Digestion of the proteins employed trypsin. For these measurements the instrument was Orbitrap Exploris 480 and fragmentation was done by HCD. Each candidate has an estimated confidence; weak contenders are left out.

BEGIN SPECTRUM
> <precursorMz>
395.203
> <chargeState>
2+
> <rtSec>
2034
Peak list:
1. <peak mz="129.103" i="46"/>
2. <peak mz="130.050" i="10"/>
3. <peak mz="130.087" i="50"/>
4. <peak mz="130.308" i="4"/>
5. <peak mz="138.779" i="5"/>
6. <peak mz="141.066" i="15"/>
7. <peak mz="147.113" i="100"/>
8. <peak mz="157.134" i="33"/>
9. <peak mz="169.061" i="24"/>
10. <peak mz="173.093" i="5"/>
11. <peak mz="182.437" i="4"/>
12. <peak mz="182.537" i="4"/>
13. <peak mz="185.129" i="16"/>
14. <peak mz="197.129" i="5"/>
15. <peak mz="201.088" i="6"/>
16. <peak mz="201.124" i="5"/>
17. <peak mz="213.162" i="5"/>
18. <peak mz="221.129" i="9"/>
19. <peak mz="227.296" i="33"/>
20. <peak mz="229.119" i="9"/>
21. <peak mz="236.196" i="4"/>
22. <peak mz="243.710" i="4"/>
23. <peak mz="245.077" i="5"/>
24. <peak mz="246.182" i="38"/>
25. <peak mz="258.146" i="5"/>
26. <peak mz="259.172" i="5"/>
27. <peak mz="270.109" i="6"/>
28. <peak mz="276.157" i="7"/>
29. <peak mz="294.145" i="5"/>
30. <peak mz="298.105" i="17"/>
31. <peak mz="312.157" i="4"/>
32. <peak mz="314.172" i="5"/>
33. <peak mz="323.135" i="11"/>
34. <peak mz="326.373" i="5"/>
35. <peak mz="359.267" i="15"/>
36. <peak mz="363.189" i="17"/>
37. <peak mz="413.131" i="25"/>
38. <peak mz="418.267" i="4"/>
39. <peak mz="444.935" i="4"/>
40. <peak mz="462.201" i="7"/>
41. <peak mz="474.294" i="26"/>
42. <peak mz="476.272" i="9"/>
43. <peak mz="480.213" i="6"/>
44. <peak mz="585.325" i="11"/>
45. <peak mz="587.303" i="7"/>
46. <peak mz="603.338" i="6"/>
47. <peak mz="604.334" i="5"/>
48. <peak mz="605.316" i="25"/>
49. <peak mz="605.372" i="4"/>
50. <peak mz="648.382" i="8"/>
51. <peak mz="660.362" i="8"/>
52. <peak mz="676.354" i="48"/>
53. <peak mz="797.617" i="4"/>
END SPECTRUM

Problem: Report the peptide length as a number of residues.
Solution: A total of 7 residues.

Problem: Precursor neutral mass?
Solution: Neutral mass: 788.391 Da; formula: (m/z − 1.00728) × 2.

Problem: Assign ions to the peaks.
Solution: y1 +K at 147.113; y2 +V at 246.182; y3 +L at 359.267; y4 +D at 474.294; y5 +E at 603.338; y6 +G at 660.362; y1-H2O at 129.103; y1-NH3 at 130.087; y5-H2O at 585.325; b2-H2O at 169.061; b3-H2O at 298.105; b4-H2O at 413.131; int(DL-CO) at 201.124; int(LV) at 213.162; int(DL) at 229.119; int(ED) at 245.077

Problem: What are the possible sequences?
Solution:
- EGEDLVK (99%)

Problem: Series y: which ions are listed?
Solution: y1, y2, y3, y4, y5 and y6.

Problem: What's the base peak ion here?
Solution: You are looking at y1 at m/z 147.113, which corresponds to the last residue (K), charge 1+.

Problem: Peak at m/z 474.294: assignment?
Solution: m/z 474.294 represents y4, namely the last 4 residues (DLVK), charge 1+.